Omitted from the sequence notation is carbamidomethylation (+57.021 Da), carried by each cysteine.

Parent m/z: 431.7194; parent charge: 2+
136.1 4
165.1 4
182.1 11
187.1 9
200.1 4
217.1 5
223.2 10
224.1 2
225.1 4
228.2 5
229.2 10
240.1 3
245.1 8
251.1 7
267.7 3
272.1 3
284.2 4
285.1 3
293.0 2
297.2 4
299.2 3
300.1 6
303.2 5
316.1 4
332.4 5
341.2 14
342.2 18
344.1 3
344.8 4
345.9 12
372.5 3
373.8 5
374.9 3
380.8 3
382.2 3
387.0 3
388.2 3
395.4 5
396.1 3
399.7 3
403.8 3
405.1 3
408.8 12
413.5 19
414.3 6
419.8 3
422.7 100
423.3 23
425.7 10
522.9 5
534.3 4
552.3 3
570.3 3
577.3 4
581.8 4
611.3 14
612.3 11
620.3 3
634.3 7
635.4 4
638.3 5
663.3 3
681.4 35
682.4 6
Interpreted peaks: nothing assigned
Sequence: none found
Precursor neutral mass: 861.424 Da

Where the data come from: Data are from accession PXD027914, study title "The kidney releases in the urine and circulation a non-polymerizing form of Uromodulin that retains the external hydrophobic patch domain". The origin of the sample is Homo sapiens. Sample details: method: Orbitrap Fusion Lumos, chymotrypsin digest, CID. Enzymatic digestion was performed using chymotrypsin. Peptides were fragmented with CID. MS2 resolution: low (0.5 m/z tolerance).